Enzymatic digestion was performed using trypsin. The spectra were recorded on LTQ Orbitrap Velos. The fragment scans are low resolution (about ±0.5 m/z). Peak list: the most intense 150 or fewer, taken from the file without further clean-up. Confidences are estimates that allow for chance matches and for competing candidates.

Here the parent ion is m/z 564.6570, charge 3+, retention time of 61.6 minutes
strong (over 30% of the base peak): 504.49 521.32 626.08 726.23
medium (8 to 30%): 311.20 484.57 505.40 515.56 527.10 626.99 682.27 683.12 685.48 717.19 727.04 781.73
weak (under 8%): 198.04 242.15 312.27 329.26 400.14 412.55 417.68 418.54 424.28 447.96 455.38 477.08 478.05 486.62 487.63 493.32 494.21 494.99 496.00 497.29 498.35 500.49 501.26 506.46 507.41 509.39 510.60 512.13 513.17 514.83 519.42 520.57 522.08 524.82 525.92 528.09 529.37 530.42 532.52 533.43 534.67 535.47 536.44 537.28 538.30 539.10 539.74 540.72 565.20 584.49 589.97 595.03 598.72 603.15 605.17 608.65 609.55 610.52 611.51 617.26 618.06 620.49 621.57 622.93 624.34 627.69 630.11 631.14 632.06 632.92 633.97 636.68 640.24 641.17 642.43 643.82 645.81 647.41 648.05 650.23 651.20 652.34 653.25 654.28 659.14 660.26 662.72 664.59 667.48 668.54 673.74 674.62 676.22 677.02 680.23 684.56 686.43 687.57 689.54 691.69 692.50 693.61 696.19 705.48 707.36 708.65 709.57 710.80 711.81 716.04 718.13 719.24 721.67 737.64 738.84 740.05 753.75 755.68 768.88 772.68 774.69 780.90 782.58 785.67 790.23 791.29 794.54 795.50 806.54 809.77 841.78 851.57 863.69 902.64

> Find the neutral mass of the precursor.
Evaluating 3 × (m/z − 1.00728) gives 1690.949 Da.

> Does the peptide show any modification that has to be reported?
Yep: acetylation on the N-terminus.

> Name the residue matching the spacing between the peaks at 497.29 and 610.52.
Measured gap 113.23 versus residue mass 113.08: a match to leucine or isoleucine (L/I).

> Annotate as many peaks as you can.
497.29 (y5+), 610.52 (y6+), 447.96 (y9++), 504.49 (y10++), 626.08 (y12++), 726.23 (y14++), 484.57 (y14+++), 527.10 (y15+++), 242.15 (b2+), 685.48 (b6+), 717.19 (y14-H2O++), 424.28 (b4-H2O+), 311.20 (b3-H2O+ or y3-H2O+), 682.27 (b13++ or y13++), 611.51 (y6+ 13C), 686.43 (b6+ 13C)

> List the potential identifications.
* (ac)-AQSLKDLAGRLPAGPR: 0.99

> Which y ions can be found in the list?
y5, y6, y9, y10, y12, y14 and y15.

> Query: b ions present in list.
b2 and b6.

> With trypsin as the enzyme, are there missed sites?
Uncut after K5 and R10; total 2.